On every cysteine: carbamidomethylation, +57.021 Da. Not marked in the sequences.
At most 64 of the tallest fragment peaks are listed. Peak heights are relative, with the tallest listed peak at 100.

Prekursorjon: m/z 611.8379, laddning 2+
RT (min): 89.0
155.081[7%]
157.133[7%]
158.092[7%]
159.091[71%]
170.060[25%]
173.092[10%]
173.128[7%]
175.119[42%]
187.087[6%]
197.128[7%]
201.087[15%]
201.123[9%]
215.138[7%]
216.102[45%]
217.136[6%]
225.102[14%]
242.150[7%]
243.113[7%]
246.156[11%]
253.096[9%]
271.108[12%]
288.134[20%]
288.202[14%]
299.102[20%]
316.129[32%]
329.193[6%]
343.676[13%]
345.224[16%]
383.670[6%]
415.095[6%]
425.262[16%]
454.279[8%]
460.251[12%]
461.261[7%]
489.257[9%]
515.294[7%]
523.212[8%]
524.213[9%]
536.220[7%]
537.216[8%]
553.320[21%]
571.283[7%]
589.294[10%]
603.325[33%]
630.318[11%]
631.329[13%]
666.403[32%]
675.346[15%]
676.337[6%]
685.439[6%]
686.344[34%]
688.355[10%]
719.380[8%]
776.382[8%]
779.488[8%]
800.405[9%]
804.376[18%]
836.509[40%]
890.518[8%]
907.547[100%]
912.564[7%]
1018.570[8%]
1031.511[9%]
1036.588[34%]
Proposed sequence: WEAGLLQHLR
Confidence in the match: very strong
Mods: none; Monoisotopic mass: 1221.6618 Da; Intensity explained: 52%; Bond coverage: 9 of 9; Protein: ATP synthase subunit alpha (atpA, Q5LNN9); Location: 466-475; Order not shown by the fragments: none
Assignments: {"y1-NH3": 158.09, "W immonium": 159.09, "internal EA-CO": 173.09, "y1": 175.12, "internal EA": 201.09, "internal LQ": 242.15, "a2": 288.13, "y2": 288.20, "b2": 316.13, "y3": 425.26, "y8^2+": 454.28, "y4": 553.32, "prec-NH3^2+": 603.33, "y5": 666.40, "y6": 779.49, "y7": 836.51, "y8-NH3": 890.52, "y8": 907.55, "y9-H2O": 1018.57, "y9": 1036.59}

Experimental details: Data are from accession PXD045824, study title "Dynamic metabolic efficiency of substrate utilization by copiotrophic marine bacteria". The study covers Alteromonas macleodii and Ruegeria pomeroyi DSS-3. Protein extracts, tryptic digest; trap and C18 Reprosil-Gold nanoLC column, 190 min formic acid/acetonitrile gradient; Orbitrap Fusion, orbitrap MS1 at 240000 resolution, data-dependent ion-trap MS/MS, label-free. Proteins were cut into peptides with trypsin. These spectra were measured on Orbitrap Fusion.